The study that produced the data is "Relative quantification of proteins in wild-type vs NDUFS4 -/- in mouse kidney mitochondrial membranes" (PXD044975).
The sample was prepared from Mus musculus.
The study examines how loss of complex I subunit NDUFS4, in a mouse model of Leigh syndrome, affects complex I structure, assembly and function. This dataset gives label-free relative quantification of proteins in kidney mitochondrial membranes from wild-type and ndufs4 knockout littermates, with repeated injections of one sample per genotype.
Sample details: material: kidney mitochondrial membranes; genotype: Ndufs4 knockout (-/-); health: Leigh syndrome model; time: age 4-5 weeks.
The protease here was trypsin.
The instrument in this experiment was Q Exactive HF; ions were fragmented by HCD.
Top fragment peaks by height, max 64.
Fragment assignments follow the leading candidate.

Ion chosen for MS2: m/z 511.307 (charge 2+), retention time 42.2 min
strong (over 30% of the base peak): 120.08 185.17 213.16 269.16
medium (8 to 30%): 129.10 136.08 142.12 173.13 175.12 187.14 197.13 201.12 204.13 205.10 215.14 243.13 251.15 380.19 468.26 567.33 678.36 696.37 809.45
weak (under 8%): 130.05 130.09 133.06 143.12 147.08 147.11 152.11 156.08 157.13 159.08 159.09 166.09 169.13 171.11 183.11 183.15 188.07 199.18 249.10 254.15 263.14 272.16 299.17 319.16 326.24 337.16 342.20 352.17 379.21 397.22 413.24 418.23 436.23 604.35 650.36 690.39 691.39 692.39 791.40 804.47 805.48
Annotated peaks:
269.16 → y2 +HL
397.22 → y3 +Q
468.26 → y4 +A
567.33 → y5 +V
696.37 → y6 +E
809.45 → y7 +L
213.16 → b2 +LV
326.24 → b3 +L
251.15 → y2-H2O
380.19 → y3-NH3
678.36 → y6-H2O
185.17 → a2
299.17 → int VAQ
337.16 → int AQH
342.20 → int VLE
413.24 → int LEVA
436.23 → int VAQH
Assignment: LVLEVAQHL (0.99)
PTMs: none
Intensity explained: 42%
Specificity: one end was not made by the enzyme
Residues the ladder does not order: L1-V2, H8-L9